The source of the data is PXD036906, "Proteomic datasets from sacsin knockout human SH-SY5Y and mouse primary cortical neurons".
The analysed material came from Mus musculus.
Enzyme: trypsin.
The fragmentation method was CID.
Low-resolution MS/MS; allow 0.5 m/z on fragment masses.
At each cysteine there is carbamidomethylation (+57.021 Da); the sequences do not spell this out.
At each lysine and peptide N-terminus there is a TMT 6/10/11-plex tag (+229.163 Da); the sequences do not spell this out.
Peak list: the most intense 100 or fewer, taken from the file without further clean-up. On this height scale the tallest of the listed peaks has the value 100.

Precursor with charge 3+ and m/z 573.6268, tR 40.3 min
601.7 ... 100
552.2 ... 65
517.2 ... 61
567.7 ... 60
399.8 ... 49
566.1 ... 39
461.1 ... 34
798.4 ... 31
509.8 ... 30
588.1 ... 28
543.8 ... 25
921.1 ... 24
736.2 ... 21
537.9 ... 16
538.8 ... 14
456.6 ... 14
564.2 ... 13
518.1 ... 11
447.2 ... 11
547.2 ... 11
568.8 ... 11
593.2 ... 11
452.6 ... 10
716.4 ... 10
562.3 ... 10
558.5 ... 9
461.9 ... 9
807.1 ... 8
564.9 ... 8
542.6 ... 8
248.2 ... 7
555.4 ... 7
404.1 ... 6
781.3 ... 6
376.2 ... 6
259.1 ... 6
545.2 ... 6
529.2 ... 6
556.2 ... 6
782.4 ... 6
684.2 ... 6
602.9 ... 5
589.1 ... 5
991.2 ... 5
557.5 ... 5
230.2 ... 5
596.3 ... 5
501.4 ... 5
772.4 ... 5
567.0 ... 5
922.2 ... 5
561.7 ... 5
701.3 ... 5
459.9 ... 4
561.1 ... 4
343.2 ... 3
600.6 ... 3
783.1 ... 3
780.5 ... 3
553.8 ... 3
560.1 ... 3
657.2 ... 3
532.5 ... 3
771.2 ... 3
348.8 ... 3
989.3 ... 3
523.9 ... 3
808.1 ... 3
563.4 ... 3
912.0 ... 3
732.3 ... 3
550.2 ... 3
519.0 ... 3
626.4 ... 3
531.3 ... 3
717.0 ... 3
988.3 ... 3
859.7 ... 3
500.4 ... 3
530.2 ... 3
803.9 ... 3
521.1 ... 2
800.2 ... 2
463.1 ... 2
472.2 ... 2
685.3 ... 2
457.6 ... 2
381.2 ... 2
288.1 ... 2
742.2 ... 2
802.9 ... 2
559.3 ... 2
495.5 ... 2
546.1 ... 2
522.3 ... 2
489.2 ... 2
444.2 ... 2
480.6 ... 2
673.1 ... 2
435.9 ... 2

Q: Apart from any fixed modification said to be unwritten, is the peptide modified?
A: None.

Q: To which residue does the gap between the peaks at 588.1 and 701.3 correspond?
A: Gap 113.2: leucine or isoleucine (L/I), residue mass 113.1.

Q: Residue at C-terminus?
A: R = arginine.

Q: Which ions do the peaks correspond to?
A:
y8 2+ 399.8
y9 2+ 456.6
b6 2+ 461.1
b7 2+ 509.8
y5 517.2
y5 iso1 518.1
b3-NH3 547.2
b3 564.2
b8 2+ 566.1
precursor-H2O 3+ 567.7
y6 588.1
y6 iso1 589.1
b9 2+ 601.7
y7 701.3
y8 798.4
b5 807.1
b5 iso1 808.1
b6 921.1
b6 iso1 922.2

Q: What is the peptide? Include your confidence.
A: {"YGNDQNPLAPSTGR": "almost certain, 99%"}

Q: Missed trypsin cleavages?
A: It has none.

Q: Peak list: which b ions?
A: b3, b5, b6, b7, b8 and b9.

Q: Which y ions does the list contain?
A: y5, y6, y7, y8 and y9.

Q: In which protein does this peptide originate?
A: Bifunctional apoptosis regulator (Bfar, Q8R079), residues 122 to 135.